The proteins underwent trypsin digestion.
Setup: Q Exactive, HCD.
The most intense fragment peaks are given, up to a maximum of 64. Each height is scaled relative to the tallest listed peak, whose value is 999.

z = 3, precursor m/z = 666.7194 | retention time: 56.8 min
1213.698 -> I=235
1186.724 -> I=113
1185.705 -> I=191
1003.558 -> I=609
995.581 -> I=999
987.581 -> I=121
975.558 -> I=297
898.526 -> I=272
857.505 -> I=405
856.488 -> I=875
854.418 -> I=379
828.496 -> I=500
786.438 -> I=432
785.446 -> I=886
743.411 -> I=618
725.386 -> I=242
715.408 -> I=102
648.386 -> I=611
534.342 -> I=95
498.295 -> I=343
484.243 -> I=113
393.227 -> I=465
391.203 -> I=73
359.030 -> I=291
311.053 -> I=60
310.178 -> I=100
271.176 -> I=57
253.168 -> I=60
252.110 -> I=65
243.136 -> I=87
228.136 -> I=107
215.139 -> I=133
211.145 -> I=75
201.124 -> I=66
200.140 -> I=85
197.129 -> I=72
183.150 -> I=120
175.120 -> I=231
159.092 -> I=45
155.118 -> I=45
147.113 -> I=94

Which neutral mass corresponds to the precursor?
The value is 1997.136 Da, the product of (m/z − 1.00728) and 3.

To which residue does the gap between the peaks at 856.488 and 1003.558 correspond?
gap=147.070; residue=phenylalanine (F); residue mass=147.068

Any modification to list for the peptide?
None to report.

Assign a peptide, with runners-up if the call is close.
IRIEGSSIFPIHNVFIR, 0.99

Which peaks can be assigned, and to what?
y8 at 995.581 | y6 at 785.446 | b8 at 856.488 | b7 at 743.411 | y5 at 648.386 | b9 at 1003.558 | a8 at 828.496 | y6++ at 393.227 | y8++ at 498.295 | y7 at 898.526 | b11 at 1213.698 | y1 at 175.120 | a11 at 1185.705 | internal IE-CO at 215.139 | internal PI-CO at 183.150 | y12++ at 715.408 | y4 at 534.342 | internal IE at 243.136 | internal PI at 211.145 | internal SI at 201.124 | internal HN at 252.110 | b2-NH3 at 253.168 | y2-NH3 at 271.176

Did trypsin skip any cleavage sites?
1 missed: after R2.